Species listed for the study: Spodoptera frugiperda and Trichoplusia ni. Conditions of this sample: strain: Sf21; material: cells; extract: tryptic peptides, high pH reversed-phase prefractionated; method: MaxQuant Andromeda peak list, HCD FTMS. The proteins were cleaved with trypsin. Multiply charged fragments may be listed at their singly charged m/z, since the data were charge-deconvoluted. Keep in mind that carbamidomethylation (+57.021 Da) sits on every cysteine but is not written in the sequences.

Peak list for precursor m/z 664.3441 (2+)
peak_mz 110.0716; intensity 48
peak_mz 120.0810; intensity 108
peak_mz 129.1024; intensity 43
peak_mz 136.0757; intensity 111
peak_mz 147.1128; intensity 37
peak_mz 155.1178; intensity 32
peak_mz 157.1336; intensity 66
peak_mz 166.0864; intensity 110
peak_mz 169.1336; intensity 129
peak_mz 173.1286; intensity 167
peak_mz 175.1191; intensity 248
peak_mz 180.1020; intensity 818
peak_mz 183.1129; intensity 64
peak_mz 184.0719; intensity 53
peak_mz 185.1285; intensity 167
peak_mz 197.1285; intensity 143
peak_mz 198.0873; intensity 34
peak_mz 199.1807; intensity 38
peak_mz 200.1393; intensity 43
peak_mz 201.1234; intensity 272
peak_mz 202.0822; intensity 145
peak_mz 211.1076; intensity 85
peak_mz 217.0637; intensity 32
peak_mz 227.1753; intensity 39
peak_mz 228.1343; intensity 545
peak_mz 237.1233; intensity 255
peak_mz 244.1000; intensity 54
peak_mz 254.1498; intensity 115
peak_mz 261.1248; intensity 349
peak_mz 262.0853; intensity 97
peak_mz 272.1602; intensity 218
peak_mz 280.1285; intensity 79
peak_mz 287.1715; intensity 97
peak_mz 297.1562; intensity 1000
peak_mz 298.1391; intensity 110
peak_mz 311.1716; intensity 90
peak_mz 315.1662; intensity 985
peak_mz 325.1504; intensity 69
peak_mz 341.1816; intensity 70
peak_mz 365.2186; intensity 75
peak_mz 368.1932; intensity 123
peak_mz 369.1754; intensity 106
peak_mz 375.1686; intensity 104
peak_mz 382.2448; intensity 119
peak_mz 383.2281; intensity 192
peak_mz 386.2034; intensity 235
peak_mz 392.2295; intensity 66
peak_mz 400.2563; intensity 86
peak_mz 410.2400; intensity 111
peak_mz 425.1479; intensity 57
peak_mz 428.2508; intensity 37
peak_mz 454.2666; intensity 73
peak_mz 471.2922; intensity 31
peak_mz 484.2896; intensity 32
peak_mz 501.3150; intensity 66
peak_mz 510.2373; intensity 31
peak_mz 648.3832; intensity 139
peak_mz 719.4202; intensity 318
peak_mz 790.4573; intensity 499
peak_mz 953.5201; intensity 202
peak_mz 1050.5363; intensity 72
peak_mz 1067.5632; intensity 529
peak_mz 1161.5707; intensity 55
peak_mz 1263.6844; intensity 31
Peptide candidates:
  LM[Oxidation]NYAAFNVLR | 99%
Modifications: oxidation on M2
Calculated mass: 1326.6754 Da
Matched intensity: 29%
Measured neutral mass: 1326.674 Da
Fragment matches:
imm F	120.0810
imm Y	136.0757
y1	175.1191
b2-CH4SO	197.1285
b2	261.1248
b3-CH4SO	311.1716
b3	375.1686
internal M[Oxidation]NY	425.1479
y4-NH3	484.2896
y4	501.3150
y5	648.3832
y6	719.4202
y7	790.4573
y8	953.5201
y9-NH3	1050.5363
y9	1067.5632